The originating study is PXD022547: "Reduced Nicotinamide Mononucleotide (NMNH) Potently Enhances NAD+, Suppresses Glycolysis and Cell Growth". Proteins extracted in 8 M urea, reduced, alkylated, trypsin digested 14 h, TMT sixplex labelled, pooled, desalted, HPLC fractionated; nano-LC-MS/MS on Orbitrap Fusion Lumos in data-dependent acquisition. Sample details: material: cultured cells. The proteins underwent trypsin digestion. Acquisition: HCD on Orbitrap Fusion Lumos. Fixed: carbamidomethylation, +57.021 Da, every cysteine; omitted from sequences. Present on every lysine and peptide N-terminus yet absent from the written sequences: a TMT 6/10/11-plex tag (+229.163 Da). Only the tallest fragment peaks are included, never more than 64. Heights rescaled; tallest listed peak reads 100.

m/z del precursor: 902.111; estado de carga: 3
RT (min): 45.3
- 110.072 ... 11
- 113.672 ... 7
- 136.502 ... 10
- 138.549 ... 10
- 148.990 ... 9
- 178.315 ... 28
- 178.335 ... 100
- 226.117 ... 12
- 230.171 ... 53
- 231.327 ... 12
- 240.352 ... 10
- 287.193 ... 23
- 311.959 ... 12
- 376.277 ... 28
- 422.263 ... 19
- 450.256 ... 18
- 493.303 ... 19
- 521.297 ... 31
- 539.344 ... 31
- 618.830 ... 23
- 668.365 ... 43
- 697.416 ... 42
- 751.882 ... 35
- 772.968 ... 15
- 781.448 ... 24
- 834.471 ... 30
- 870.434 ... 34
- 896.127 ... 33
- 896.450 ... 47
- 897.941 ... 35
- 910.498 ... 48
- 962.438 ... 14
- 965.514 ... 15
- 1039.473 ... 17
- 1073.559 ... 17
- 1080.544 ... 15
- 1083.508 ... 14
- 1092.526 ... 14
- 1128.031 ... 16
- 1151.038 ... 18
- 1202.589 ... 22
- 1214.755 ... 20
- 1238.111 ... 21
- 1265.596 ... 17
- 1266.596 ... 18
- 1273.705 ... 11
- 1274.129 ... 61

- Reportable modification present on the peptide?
  No modification to report.

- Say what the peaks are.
  y1 +K (376.277) | y2 +Y (539.344) | y4 +SA (697.416) | y5 +H (834.471) | y6 +M (965.514) | y7 +D (1080.544) | y8^2+ +R (618.830) | y10^2+ +HE (751.882) | y12^2+ +YE (897.941) | y13^2+ +E (962.438) | y15^2+ +FI (1092.526) | y16^2+ +A (1128.031) | b1 +G (287.193) | b2 +Y (450.256) | b3 +A (521.297) | b4 +F (668.365) | b5 +I (781.448) | b6 +E (910.498) | b7 +Y (1073.559) | b8 +E (1202.589) | b12^2+ (870.434) | b16^2+ (1083.508) | b15-NH3^2+ (1039.473) | a2 (422.263) | a3 (493.303) | precursor-H2O^3+ (896.127) | precursor-NH3^3+ (896.450) | immonium H (110.072) | whole tag (230.171)

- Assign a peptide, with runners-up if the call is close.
  1. GYAFIEYEHERDMHSAYK, probability 99%

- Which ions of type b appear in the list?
  b1, b2, b3, b4, b5, b6, b7, b8, b12 and b16.

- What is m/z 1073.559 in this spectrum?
  Peak at m/z 1073.559, assigned b7: the first 7 residues (GYAFIEY), charge 1+.